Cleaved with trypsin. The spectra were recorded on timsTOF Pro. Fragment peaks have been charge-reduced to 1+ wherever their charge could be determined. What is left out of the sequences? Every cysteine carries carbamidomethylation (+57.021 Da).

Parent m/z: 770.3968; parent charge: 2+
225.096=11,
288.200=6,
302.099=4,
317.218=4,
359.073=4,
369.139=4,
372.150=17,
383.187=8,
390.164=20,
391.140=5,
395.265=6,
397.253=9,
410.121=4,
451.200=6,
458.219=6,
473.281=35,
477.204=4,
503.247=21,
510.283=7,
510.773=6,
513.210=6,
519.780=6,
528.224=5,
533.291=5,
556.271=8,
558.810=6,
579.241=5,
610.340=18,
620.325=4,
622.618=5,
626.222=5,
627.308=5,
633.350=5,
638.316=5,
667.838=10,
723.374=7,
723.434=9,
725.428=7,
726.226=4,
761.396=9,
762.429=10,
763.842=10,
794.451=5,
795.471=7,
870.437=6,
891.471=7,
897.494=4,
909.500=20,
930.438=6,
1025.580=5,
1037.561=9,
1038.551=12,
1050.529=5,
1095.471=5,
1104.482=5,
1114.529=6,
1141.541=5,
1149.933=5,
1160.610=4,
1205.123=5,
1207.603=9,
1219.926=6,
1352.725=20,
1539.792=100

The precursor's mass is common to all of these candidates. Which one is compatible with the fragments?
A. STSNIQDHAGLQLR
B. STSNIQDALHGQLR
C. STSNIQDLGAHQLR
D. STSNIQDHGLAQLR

Option B. A count of matched b and y ions gives 6 for A, 10 for B, 6 for C and 6 for D.

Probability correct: 99%
Ion assignments: 288.200: y2 +LR, 473.281: y4 +GQ, 610.340: y5 +H, 723.434: y6 +L, 794.451: y7 +A, 909.500: y8 +D, 1037.561: y9 +Q, 390.164: b4, 503.247: b5 +I, 930.438: b9, 891.471: y8-H2O, 510.773: y9-NH3^2, 667.838: y12-NH3^2, 372.150: b4-H2O, 761.396: precursor-H2O^2, 1539.792: precursor